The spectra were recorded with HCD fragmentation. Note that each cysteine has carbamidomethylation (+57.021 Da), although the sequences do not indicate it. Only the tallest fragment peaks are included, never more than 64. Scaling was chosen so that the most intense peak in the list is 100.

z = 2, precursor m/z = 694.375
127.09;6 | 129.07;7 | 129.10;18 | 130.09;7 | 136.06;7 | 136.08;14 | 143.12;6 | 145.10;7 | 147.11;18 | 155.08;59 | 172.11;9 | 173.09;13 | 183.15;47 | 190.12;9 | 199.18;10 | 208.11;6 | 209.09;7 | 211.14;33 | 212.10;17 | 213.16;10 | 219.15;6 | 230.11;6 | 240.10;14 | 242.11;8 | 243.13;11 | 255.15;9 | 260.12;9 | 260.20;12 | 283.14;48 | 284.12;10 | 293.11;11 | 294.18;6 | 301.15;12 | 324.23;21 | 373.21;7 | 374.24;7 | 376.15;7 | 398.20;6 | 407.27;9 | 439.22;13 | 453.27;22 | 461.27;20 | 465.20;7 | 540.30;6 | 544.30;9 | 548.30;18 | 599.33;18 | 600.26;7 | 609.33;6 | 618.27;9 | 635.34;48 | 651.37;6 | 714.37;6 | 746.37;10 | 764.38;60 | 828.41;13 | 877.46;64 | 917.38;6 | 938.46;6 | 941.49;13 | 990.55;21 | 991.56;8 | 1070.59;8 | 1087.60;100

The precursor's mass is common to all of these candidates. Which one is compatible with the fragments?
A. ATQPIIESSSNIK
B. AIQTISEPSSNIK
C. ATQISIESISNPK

Choose A, ATQPIIESSSNIK. Counting the matched b and y ions gives 14 for A, 5 for B and 5 for C.

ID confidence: very high, 99%
Assigned peaks:
129.10: y1-H2O+
130.09: y1-NH3+
145.10: a2+
147.11: y1+
155.08: b2-H2O+
173.09: b2+
183.15: internal PI-CO
211.14: internal PI
212.10: internal TQ-H2O
230.11: internal TQ
243.13: internal IE
260.20: y2+
283.14: b3-H2O+
284.12: b3-NH3+
301.15: b3+
324.23: internal PII
374.24: y3+
376.15: internal SSSN
398.20: b4+
453.27: internal PIIE
461.27: y4+
540.30: internal PIIES
544.30: y10++
548.30: y5+
599.33: y11-H2O++
635.34: y6+
746.37: y7-H2O+
764.38: y7+
877.46: y8+
990.55: y9+
1087.60: y10+